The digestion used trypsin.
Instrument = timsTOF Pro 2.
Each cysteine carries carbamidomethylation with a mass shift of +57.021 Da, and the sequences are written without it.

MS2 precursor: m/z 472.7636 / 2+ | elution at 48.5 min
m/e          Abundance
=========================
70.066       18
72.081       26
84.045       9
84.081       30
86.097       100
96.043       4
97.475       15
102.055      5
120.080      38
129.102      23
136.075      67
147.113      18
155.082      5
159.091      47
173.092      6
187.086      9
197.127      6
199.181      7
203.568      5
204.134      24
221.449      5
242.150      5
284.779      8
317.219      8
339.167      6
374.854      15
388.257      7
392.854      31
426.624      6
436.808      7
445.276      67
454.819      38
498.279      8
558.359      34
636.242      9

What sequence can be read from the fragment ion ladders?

The precursor ion at m/z 472.7636 carries charge 2+, so its neutral mass is 943.513 Da.

With water plus a proton (19.018) as the starting point, the y ladder from the C-terminus reads:
y1 147.113: +128.095 = K
y2 204.134: +57.021 = G
y3 317.219: +113.085 = L/I
y4 388.257: +71.038 = A
y5 445.276: +57.019 = G
y6 558.359: +113.083 = L/I
Step from the final y ion to the whole peptide (MH+): 386.16 = a gap (residues unknown)

That gives <gap 386.16>LGALGK; these steps do not settle the rest. I and L are not distinguished.

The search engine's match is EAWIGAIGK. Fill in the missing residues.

EAW accounts for the 386.16 gap (calc. 386.159).
Calculated mass 943.513 Da; observed 943.513 Da.

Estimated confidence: 0.99
Labelled peaks: 147.113: y1, 204.134: y2, 317.219: y3, 388.257: y4, 445.276: y5, 558.359: y6, 129.102: y1-H2O, 102.055: a1, 173.092: a2, 242.150: internal IGA, 84.045: imm(E-H2O), 84.081: imm(K-NH3), 86.097: imm(L/I), 159.091: imm(W)